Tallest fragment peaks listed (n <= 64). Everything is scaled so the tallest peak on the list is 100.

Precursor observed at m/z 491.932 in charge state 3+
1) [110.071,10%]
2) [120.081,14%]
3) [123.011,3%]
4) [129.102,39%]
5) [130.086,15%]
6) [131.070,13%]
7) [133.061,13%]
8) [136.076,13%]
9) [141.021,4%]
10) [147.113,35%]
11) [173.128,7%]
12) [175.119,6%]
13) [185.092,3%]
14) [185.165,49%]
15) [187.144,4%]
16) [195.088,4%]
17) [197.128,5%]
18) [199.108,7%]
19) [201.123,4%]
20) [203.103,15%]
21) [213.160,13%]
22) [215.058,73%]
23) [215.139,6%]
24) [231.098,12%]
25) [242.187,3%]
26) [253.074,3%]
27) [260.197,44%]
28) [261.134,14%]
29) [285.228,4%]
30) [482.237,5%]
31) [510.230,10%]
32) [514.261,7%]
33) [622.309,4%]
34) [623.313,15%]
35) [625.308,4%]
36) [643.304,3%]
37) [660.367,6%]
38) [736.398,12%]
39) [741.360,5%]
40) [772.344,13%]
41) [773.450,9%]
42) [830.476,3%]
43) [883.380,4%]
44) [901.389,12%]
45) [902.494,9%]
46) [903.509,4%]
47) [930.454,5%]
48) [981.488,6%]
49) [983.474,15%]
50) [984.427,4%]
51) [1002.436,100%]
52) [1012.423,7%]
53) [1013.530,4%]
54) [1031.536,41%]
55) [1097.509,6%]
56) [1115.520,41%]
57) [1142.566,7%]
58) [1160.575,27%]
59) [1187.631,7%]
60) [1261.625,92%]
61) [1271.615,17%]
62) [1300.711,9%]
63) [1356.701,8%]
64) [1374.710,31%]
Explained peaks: 147.113 y1; 260.197 y2; 660.367 y5; 773.450 y6; 902.494 y7; 1031.536 y8; 1160.575 y9; 1261.625 y10; 1374.710 y11; 213.160 b2; 129.102 y1-H2O; 130.086 y1-NH3; 242.187 y2-H2O; 1013.530 y8-H2O; 1142.566 y9-H2O; 622.309 y10-H2O 2+; 1356.701 y11-H2O; 185.165 a2; 514.261 int IRED
Peptide call: VLTEEEIREDIK
Confidence: very strong
Formula: C63H108N16O24; Monoisotopic mass: 1472.7722 Da; Explained intensity: 45%; Bond coverage: 9 of 11; Precursor neutral mass: 1472.774 Da

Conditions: The proteins underwent trypsin digestion. Spectra from Orbitrap Exploris 480.